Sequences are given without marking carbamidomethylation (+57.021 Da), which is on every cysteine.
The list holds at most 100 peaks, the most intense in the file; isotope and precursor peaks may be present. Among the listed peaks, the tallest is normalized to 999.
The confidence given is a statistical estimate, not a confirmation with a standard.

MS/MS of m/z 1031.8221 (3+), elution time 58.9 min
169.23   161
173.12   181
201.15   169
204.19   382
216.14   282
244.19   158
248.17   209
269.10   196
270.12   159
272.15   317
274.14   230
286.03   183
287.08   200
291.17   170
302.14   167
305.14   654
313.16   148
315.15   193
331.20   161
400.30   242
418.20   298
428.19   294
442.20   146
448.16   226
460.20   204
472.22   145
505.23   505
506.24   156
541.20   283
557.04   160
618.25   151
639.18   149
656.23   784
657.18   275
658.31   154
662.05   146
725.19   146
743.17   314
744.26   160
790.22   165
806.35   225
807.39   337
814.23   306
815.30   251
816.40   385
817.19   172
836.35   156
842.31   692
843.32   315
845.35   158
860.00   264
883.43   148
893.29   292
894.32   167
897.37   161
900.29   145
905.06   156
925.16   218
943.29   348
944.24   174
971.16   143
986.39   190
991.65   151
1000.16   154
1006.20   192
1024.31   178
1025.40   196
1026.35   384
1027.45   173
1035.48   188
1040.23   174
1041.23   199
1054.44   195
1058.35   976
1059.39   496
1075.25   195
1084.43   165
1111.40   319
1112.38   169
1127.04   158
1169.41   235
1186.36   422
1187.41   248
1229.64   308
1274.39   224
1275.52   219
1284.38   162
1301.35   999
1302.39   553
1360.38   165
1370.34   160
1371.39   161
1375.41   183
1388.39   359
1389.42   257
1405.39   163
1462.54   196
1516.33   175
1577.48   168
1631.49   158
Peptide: no reliable match
Observed mass: 3092.444 Da

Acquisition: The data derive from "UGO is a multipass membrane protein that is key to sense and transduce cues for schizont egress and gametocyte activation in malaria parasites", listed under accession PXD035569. The sample originates from Plasmodium berghei ANKA. Peptides were produced with trypsin as the protease. Instrument of acquisition: Orbitrap Fusion Lumos. Fragment tolerance: 0.5 m/z.